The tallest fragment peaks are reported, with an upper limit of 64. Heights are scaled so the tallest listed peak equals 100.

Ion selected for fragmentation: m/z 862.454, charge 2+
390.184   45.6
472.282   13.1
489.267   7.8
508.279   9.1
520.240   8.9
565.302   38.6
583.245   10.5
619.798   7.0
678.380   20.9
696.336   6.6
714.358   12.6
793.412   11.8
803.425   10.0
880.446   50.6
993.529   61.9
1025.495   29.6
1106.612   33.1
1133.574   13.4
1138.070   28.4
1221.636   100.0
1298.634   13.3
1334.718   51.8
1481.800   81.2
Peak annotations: y4 at 508.279; y5 +G at 565.302; y6 +I at 678.380; y7 +D at 793.412; y8 +S at 880.446; y9 +L at 993.529; y10 +L at 1106.612; y11 +D at 1221.636; y12 +L at 1334.718; y13 +F at 1481.800; b3 +NQF at 390.184; b6-NH3 at 714.358
Peptide: NQFLDLLSDIGFVDK
Match probability: 99%
Modified residues: none | Molecular formula: C79H122N18O25 | Monoisotopic mass: 1722.8829 Da | Bond coverage: 10 of 14 | Measured neutral mass: 1722.893 Da

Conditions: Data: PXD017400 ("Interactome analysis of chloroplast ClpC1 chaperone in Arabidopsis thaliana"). Sample origin: Arabidopsis thaliana. Sample details: material: rosette leaf, StrepTactin affinity eluate. Proteolysis was carried out with trypsin. Tandem mass spectra were obtained on Q Exactive.